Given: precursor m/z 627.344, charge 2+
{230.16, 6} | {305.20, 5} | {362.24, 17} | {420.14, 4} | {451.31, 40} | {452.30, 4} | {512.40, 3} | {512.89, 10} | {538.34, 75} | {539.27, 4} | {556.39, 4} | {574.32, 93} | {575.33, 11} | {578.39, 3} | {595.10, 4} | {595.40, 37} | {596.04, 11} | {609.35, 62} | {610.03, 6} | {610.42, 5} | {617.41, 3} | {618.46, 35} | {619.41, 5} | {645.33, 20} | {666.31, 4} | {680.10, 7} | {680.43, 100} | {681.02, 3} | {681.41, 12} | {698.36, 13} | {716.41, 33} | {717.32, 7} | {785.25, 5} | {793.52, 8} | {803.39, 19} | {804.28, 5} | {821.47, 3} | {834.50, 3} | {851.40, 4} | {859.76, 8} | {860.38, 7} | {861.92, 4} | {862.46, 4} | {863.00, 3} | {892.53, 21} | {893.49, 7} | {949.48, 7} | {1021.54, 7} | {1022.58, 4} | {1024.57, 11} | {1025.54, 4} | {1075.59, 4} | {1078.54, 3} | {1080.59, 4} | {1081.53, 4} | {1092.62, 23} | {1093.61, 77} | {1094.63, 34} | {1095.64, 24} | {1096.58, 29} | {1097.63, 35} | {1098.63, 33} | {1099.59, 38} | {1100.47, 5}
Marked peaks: 680.43 (y4); 574.32 (b5); 538.34 (y2); 609.35 (y3); 451.31 (y1); 618.46 (prec-H2O++); 716.41 (b7); 645.33 (b6); 803.39 (b8); 362.24 (a3); 698.36 (b7-H2O); 1024.57 (y7); 575.33 (b5 isotope); 512.89 (y7++); 793.52 (y5); 717.32 (b7 isotope); 230.16 (b2); 804.28 (b8 isotope); 1025.54 (y7 isotope); 452.30 (y1 isotope); 539.27 (y2 isotope); 556.39 (b5-H2O)
Best hit: TQC[Carbamidomethyl]ALAASK[TMTpro] [confident, 99%]
Modifications: carbamidomethylation on C3 and a TMTpro tag on K9; Elemental formula: C46[13C]7H93N13[15N]2O17S; Monoisotopic mass: 1252.6770 Da; Intensity explained: 53%; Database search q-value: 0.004; Species: Homo sapiens; Residues the ladder does not order: T1-Q2, C3-A4

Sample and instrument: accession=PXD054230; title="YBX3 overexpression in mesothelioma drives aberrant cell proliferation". Sample origin: Homo sapiens. Recorded for this sample: material: cultured cells; mixed conditions: mesothelioma patient-derived cell lines 7T, 8T, 13T and healthy primary control cells. enzyme=trypsin. Spectra from Orbitrap Fusion Lumos, fragmentation method CID. Fragment m/z values are accurate only to about 0.5.